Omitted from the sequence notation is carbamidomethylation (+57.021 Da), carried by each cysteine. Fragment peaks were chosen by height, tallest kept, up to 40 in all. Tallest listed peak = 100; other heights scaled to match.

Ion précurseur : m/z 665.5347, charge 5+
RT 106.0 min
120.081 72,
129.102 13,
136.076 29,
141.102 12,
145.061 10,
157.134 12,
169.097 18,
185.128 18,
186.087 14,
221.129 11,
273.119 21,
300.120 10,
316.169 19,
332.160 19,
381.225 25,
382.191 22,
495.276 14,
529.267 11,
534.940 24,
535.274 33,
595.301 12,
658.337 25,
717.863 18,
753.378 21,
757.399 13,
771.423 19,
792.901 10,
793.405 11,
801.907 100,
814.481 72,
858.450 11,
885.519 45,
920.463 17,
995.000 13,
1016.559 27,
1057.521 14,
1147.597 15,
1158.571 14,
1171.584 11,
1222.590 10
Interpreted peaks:
381.225: y_3 +PHK
757.399: y_6 +VNY
920.463: y_7 +Y
1057.521: y_8 +H
529.267: y_8 2+
1158.571: y_9 +T
717.863: y_11 2+ +YL
753.378: y_12 2+ +A
801.907: y_13 2+ +P
534.940: y_13 3+
858.450: y_14 2+ +L
382.191: b_3 +LMH
495.276: b_4 +I
658.337: b_5 +Y
771.423: b_6 +L
595.301: b_10 2+
129.102: y_1-H2O
792.901: y_13-H2O 2+
1171.584: b_10-H2O
141.102: int PA-CO
145.061: int SG
169.097: int PA
186.087: int GQ
273.119: int SGQ
332.160: int PAY
120.081: imm. F
136.076: imm. Y
535.274: y_13 3+ 13C
793.405: y_13-H2O 2+ 13C
Ranked matches:
1. LMHIYLTTDTFSGQLPAYLTHYVNYPHK [0.99]
Mods: none | Bond coverage: 14 of 27 | Neutral mass: 3322.637 Da

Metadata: Proteins were subjected to digestion with trypsin. MS instrument: Orbitrap Exploris 480 | fragmentation: HCD.